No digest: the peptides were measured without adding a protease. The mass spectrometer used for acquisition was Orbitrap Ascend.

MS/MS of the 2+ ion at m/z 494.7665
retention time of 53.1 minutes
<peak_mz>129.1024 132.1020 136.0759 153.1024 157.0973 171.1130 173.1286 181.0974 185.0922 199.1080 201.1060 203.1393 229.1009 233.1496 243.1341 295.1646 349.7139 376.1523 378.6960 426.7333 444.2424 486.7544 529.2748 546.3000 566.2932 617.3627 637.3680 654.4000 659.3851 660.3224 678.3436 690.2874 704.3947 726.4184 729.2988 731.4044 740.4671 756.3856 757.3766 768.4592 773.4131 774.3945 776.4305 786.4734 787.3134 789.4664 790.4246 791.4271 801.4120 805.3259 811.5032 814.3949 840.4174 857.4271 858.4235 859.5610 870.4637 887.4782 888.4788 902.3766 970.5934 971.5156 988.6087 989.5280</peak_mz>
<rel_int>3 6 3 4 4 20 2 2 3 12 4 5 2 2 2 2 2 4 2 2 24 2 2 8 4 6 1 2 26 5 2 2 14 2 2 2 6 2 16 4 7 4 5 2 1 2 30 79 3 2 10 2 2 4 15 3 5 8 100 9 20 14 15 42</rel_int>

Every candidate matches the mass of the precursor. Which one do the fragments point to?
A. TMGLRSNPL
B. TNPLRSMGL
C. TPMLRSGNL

C, sequence TPMLRSGNL. b and y ions matched to peaks: 4 for A, 4 for B and 8 for C.

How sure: 99%
Fragment ions:
| m/z | ion |
|---|---|
| 132.1020 | y1 |
| 171.1130 | a2 |
| 181.0974 | b2-H2O |
| 199.1080 | b2 |
| 444.2424 | y8++ |
| 529.2748 | y5-NH3 |
| 546.3000 | y5 |
| 659.3851 | y6 |
| 790.4246 | y7 |
| 857.4271 | b8 |
| 887.4782 | y8 |